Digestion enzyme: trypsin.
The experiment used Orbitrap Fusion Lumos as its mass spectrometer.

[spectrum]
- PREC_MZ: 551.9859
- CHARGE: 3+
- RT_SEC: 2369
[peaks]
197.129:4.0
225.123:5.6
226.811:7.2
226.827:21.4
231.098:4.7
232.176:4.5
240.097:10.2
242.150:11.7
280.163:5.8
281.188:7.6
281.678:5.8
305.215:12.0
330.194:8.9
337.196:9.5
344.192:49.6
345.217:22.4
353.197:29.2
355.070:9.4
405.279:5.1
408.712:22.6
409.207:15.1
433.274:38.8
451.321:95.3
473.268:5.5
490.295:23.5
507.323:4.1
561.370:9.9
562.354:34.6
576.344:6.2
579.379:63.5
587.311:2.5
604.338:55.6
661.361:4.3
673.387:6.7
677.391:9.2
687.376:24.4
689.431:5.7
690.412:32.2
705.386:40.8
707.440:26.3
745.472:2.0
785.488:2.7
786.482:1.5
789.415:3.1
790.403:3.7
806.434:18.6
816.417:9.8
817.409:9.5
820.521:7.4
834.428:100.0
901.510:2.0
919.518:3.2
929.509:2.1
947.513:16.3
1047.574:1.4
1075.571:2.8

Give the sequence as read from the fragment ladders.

The precursor m/z of 551.9859 at charge 3+ translates to a neutral mass of 1652.936 Da.

y ions: C-terminus first, starting mass water plus a proton (19.018):
y1 451.321: +432.303 = K(+304.21)
y2 579.379: +128.058 = Q
y3 707.440: +128.061 = Q
y4 820.521: +113.081 = L/I
The whole peptide (MH+) lies 833.42 above the last y ion, matching a gap of unknown composition

Series: b; read from: N-terminus; start: a proton (1.007):
b1 433.274: +432.267 = Q with the terminal +304.21
b2 490.295: +57.021 = G
b3 604.338: +114.043 = N
b4 705.386: +101.048 = T
b5 834.428: +129.042 = E
b6 947.513: +113.085 = L/I
b7 1075.571: +128.058 = Q
Step from the final b ion to the whole peptide (MH+ - H2O): 560.36 = possibly K(+304.21) + Q

The matching sequence is (+304.21)-QGNTELQQK(+304.21), which has a calculated mass of 1652.934 Da. Note that the steps do not separate L from I.

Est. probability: 0.99
Peak annotations: 231.098 internal-TE, 242.150 internal-LQ, 281.678 y2-NH3++, 305.215 tag ion, 405.279 a1, 433.274 b1, 451.321 y1, 473.268 b2-NH3, 490.295 b2, 561.370 y2-H2O, 562.354 y2-NH3, 576.344 a3, 579.379 y2, 587.311 b3-NH3, 604.338 b3, 677.391 a4, 687.376 b4-H2O, 689.431 y3-H2O, 690.412 y3-NH3, 705.386 b4, 707.440 y3, 806.434 a5, 816.417 b5-H2O, 817.409 b5-NH3, 820.521 y4, 834.428 b5, 919.518 a6, 929.509 b6-H2O, 947.513 b6, 1047.574 a7, 1075.571 b7